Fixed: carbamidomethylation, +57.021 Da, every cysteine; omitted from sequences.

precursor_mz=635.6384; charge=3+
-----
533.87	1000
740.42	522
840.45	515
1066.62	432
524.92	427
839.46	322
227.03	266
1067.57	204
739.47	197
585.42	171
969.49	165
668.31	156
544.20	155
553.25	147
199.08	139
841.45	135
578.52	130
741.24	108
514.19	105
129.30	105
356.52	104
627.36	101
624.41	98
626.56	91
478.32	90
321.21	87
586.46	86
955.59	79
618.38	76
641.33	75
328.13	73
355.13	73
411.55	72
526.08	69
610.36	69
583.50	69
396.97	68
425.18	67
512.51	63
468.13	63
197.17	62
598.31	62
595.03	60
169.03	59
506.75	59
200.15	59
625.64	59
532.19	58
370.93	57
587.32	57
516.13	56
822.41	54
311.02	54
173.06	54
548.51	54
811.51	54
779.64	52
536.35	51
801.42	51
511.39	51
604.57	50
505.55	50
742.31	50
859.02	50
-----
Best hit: NDKGEPVVPETADQYSR
Est. probability: 99%
Chemical formula: C80H125N23O31 | Calculated monoisotopic mass: 1903.8912 Da | Error: +1.1 ppm | Order not fixed by the main ion series: N1-E5, Y15-R17
What each peak is: 321.21 [b6^2]; 425.18 [y3]; 533.87 [y9^2]; 536.35 [y4-NH3]; 544.20 [b5]; 553.25 [y4]; 583.50 [y10^2]; 610.36 [b12-H2O^2]; 641.33 [b6]; 668.31 [y5]; 739.47 [y6]; 740.42 [b7]; 741.24 [b7 13C]; 839.46 [b8]; 840.45 [y7]; 841.45 [y7 13C]; 969.49 [y8]; 1066.62 [y9]; 1067.57 [y9 13C]

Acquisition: The sample was obtained from Methylorubrum extorquens PA1. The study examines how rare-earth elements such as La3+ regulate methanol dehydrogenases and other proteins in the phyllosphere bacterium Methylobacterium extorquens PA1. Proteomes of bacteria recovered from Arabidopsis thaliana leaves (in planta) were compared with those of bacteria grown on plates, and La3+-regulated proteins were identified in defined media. Sample details: strain: PA1; material: bacterial cells; setting: in planta (Arabidopsis thaliana phyllosphere). The peptides come from proteins digested with trypsin. Acquisition: HCD on Orbitrap Fusion. Expect fragment mass errors of up to 0.5 m/z.